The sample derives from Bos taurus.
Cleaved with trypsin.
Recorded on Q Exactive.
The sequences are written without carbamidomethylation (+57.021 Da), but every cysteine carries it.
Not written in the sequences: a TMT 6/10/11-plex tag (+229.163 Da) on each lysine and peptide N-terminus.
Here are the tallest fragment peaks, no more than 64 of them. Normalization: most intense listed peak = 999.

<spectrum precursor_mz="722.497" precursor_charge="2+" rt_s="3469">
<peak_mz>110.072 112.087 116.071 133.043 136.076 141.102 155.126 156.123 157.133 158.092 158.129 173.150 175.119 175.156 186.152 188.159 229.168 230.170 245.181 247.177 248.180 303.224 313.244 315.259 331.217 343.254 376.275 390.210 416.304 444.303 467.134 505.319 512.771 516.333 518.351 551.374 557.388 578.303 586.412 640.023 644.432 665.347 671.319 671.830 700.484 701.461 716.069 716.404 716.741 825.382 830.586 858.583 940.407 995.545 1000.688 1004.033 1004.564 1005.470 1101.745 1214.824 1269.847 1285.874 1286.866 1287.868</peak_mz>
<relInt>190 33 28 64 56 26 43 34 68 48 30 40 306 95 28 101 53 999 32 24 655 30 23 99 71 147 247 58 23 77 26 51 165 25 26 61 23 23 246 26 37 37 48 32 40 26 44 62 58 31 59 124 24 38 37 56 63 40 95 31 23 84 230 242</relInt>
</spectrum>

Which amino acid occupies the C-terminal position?
That is lysine (K).

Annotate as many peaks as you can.
230.170 (whole tag), 315.259 (a1), 343.254 (b1), 376.275 (y1), 416.304 (a2), 444.303 (b2), 551.374 (y6++), 586.412 (y3), 830.586 (a4), 858.583 (b4), 1000.688 (y5), 1101.745 (y6)

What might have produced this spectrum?
ITGKPIK
Conf.: high, 90%
Not ruled out: none

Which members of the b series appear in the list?
b1, b2 and b4.

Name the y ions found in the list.
y1, y3, y5 and y6.

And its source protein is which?
Pigment epithelium-derived factor (SERPINF1, Q95121), residues 344 to 350.